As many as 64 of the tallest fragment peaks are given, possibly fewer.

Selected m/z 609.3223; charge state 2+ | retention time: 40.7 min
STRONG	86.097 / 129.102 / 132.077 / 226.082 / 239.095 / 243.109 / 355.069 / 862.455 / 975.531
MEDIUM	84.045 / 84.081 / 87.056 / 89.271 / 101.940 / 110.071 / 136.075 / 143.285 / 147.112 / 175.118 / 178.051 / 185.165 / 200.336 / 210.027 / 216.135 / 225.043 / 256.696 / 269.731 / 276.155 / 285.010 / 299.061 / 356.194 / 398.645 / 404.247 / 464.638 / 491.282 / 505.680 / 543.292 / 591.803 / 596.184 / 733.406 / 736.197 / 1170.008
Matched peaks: 84.045 = imm(E-H2O), 84.081 = imm(K-NH3), 86.097 = imm(L/I), 87.056 = a1, 129.102 = y1-H2O, 147.112 = y1, 216.135 = internal SK, 226.082 = b2-NH3, 243.109 = b2, 276.155 = y2, 356.194 = b3, 404.247 = y3, 491.282 = y4, 543.292 = y9-H2O++, 733.406 = y6, 862.455 = y7, 975.531 = y8
Top candidate: NQIEEISKEK
Posterior probability: 0.99
Mods: none
Calculated monoisotopic mass: 1216.6299 Da
Precursor error: +0.1 ppm
Bond coverage: 7 of 9
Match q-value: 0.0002
Species: Arabidopsis thaliana
Precursor neutral mass: 1216.630 Da
Stretches of unproven order: N1-Q2, E5-I6

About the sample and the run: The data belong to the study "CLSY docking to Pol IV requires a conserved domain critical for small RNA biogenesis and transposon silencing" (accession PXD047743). The sample was obtained from Arabidopsis thaliana. Sample conditions: material: flowers, immunoprecipitated. Digestion protease: trypsin. The mass spectrometer was Q Exactive.